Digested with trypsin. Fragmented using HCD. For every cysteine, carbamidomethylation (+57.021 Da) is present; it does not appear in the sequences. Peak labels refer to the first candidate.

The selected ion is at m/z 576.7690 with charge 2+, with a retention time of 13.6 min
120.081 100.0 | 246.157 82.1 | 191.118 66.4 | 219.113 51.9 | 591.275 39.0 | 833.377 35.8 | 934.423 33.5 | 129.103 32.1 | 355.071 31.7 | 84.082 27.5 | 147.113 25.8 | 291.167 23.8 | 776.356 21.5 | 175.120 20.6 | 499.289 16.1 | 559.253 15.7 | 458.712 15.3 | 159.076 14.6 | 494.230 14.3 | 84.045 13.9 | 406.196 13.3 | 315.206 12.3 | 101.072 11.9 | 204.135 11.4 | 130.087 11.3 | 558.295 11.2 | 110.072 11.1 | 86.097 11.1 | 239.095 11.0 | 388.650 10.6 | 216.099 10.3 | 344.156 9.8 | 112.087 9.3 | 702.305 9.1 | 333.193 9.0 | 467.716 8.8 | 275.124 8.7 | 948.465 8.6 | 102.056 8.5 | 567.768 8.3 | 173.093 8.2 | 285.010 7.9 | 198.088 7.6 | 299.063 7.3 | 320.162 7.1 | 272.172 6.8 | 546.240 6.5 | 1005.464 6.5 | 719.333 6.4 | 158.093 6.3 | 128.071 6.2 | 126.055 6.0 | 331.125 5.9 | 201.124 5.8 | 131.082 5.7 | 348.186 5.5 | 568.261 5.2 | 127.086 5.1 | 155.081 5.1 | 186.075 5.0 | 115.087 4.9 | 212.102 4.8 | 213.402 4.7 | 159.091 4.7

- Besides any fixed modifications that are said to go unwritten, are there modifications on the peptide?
  No, none.

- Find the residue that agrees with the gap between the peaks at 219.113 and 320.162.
  A residue mass of 101.048, that of threonine (T), matches the observed gap of 101.049.

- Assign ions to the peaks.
  y1 (147.113), y2 (204.135), y3 (291.167), y4 (406.196), y6 (591.275), y7 (719.333), y8 (776.356), y9 (833.377), y10 (934.423), y10++ (467.716), y11 (1005.464), b2 (219.113), b3 (320.162), y1-H2O (129.103), y1-NH3 (130.087), y7-NH3 (702.305), y10-H2O++ (458.712), y11-H2O++ (494.230), a2 (191.118), parent-H2O++ (567.768), parent-NH3++ (568.261), TG-CO internal (131.082), AT-H2O internal (155.081), TG internal (159.076), AT internal (173.093), TGG-H2O internal (198.088), TGG internal (216.099), QDS internal (331.125), TGGQ internal (344.156), imm. Q-NH3 (84.045), imm. K-NH3 (84.082), imm. Q (101.072), imm. F (120.081)

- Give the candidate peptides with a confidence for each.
  FATGGQGQDSGK 0.99